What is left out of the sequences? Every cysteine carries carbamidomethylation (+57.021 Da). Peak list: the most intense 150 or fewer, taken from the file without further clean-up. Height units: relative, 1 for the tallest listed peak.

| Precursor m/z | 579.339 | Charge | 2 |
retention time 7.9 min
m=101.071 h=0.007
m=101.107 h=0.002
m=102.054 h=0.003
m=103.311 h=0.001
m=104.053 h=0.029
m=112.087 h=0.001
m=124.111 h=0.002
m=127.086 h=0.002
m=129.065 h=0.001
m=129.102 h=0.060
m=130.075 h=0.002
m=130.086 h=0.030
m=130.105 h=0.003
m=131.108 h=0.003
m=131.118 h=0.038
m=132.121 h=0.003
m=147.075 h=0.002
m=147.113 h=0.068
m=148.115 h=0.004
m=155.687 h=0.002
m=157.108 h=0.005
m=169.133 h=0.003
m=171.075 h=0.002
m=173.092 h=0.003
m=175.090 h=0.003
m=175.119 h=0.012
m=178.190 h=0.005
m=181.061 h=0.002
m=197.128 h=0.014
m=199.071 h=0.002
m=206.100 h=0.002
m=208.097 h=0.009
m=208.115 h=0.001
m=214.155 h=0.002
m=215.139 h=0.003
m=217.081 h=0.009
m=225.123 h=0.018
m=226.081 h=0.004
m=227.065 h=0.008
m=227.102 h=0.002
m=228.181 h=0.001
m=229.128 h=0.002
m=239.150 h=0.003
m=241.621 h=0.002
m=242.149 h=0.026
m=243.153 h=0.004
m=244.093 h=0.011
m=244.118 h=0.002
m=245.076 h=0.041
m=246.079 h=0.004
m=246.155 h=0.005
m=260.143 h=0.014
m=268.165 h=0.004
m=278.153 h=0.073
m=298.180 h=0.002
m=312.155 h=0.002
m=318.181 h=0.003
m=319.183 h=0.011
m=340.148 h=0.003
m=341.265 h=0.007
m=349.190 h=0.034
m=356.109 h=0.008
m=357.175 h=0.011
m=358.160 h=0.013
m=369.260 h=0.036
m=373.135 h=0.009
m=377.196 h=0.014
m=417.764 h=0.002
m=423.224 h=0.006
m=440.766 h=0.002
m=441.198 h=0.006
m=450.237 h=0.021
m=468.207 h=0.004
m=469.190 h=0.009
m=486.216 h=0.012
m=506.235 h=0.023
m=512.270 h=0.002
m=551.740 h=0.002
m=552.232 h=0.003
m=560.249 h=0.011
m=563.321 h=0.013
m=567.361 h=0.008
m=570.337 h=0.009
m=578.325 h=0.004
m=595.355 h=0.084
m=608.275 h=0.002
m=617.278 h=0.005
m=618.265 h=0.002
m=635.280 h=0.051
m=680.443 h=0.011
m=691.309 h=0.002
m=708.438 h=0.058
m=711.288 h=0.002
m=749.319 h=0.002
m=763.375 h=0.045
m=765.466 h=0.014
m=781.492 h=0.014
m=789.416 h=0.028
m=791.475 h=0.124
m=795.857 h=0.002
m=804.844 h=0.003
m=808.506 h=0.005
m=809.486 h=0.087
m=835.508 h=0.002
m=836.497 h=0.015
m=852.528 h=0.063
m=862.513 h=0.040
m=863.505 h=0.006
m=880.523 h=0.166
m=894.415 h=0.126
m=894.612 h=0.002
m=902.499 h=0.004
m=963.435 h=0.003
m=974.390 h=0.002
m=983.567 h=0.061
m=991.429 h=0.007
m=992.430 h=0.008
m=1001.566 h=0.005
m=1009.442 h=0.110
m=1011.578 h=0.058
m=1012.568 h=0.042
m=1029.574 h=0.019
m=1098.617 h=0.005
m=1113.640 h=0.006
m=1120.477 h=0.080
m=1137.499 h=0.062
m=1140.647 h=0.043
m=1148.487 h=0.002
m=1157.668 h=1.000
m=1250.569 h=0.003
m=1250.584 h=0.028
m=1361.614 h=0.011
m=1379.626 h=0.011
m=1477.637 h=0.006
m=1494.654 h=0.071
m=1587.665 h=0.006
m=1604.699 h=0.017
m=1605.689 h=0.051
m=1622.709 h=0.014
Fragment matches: 147.11 y1 +K, 278.15 y2 +M, 349.19 y3 +A, 450.24 y4 +T, 563.32 y5 +I, 789.42 y7 +PE, 1001.57 y9 +IV, 369.26 b3 +RIV, 595.36 b5 +PE, 298.18 b5(2+), 708.44 b6 +I, 809.49 b7 +T, 880.52 b8 +A, 440.77 b8(2+), 129.10 y1-H2O, 130.09 y1-NH3, 260.14 y2-H2O, 791.48 b7-H2O, 862.51 b8-H2O, 863.51 b8-NH3, 341.27 a3, 567.36 a5, 680.44 a6, 781.49 a7, 852.53 a8, 570.34 precursor-H2O(2+), 1157.67 precursor, 512.27 internal PEITA, 101.11 imm K, 102.05 imm E, 104.05 imm M, 112.09 imm R-NH3, 130.11 y1-H2O+i, 148.12 y1+i
Matches: {"RIVPEITAMK": "confident, 99%"}
Modifications: none; Monoisotopic mass: 1156.6638 Da; Bond coverage: 7 of 9

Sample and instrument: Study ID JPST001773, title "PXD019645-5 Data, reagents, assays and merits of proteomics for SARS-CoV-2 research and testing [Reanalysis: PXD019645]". Enzymatic digestion was performed using trypsin. Mass spectrometer used: Orbitrap Fusion Lumos.